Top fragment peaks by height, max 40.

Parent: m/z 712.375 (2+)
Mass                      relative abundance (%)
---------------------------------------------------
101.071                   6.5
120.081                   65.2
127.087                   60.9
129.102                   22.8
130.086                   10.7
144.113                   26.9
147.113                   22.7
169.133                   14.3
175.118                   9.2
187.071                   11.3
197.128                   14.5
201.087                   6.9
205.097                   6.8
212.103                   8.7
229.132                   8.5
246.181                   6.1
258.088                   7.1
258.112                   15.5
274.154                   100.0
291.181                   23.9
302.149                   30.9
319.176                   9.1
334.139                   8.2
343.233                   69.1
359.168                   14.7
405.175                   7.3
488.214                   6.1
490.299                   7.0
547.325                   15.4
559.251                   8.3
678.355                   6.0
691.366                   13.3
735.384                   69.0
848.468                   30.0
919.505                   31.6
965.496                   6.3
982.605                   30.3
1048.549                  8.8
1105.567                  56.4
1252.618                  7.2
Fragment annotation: 147.113 y1 +K, 246.181 y2 +V, 343.233 y3 +P, 490.299 y4 +F, 547.325 y5 +G, 735.384 y7 +GM, 848.468 y8 +I, 919.505 y9 +A, 1048.549 y10 +E, 1105.567 y11 +G, 319.176 b2 +(+43.01)-KF, 129.102 y1-H2O, 130.086 y1-NH3, 302.149 b2-NH3, 359.168 b3-NH3, 488.214 b4-NH3, 559.251 b5-NH3, 144.113 a1, 291.181 a2, 169.133 PV-CO internal, 187.071 GE internal, 197.128 PV internal, 201.087 EA internal, 205.097 FG internal, 334.139 FGE internal, 405.175 FGEA internal, 120.081 imm. F
Putative peptide: (+43.01)-KFGEAIGMGFPVK
Conf.: 99%
Lower-ranked matches: nothing close
Chemical formula: C66H102N16O17S; Monoisotopic mass: 1422.7330 Da; Share of listed intensity explained: 68%; Cleavages seen: 10 of 12; Source protein: General transcription factor II-I (GTF2I, P78347); Location: 879-891; Organism: Homo sapiens; Neutral mass: 1422.735 Da

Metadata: Species sampled: Homo sapiens. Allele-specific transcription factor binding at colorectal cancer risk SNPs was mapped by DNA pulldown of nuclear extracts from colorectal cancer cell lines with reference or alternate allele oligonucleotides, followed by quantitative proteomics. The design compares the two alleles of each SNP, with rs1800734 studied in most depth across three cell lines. Recorded for this sample: strain: LoVo. Proteolysis: trypsin. Ion dissociation was performed by HCD.